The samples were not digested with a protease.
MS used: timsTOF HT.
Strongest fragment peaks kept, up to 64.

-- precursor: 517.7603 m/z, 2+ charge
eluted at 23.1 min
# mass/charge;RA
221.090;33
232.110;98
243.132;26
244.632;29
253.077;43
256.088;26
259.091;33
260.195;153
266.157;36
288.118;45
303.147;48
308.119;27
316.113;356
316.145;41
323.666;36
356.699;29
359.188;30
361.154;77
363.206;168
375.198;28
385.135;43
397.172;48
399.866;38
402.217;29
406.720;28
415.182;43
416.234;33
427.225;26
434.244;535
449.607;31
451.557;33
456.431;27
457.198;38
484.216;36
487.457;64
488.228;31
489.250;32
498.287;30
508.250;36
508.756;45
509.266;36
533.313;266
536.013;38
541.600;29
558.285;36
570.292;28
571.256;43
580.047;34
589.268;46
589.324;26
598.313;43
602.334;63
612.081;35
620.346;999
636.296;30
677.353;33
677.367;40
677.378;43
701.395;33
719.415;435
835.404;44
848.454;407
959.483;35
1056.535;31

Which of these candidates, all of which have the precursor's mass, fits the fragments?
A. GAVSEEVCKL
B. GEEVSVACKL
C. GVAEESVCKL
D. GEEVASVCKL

Which one? B, GEEVSVACKL. Matches among the b and y ions: 3 for A, 10 for B, 3 for C and 8 for D.

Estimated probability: 0.99
Fragment matches: int. CK at 232.110; int. EE at 259.091; y2+ at 260.195; a3+ at 288.118; int. ACK at 303.147; b3+ at 316.113; int. SVAC at 361.154; y3+ at 363.206; b4-H2O+ at 397.172; int. VACK at 402.217; b4+ at 415.182; y4-H2O+ at 416.234; y4+ at 434.244; y9++ at 489.250; precursor-H2O++ at 508.756; y5+ at 533.313; y6-H2O+ at 602.334; y6+ at 620.346; y7-H2O+ at 701.395; y7+ at 719.415; y8+ at 848.454; y9-H2O+ at 959.483